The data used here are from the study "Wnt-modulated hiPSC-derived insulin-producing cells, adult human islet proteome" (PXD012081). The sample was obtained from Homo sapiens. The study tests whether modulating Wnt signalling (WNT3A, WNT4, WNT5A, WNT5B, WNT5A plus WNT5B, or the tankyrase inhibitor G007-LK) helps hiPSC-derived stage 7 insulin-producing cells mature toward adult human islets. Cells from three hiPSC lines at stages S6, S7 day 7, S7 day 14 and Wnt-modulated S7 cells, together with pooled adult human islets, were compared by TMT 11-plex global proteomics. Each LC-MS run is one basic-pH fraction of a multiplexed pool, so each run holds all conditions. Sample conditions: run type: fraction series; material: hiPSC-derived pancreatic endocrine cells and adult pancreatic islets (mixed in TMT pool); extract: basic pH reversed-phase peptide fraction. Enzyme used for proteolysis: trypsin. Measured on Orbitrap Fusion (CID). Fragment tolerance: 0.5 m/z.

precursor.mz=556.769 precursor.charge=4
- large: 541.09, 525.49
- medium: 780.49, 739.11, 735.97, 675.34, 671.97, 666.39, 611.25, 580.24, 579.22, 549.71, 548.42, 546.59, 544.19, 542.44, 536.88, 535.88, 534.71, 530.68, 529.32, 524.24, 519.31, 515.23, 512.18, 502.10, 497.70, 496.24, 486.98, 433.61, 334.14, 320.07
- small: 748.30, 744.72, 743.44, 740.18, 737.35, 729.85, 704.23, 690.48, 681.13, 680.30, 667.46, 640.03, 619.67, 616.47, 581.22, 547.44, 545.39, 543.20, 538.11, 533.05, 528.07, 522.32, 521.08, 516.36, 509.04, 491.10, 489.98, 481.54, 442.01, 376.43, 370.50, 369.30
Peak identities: y4 at 579.22, b2 +[+229.1629]-WL at 529.32, b3 +H at 666.39, b4 +A at 737.35, b9^2+ at 675.34, b10^3+ +H at 496.24, y4 13C at 580.24, b3 13C at 667.46
Top hit: [+229.1629]-WLHAQQVQQHC[+57.0215]PM[+15.9949]C[+57.0215]R [0.99]
Mods: a TMT 6/10/11-plex tag on the N-terminus, carbamidomethylation on C11, oxidation on M13 and carbamidomethylation on C14
Chemical formula: C91[13C]4H147N30[15N]O25S3
Backbone bonds with an ion: 6 of 14
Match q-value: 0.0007
Neutral mass: 2223.047 Da
Residues the ladder does not order: W1-L2, Q5-Q9, P12-R15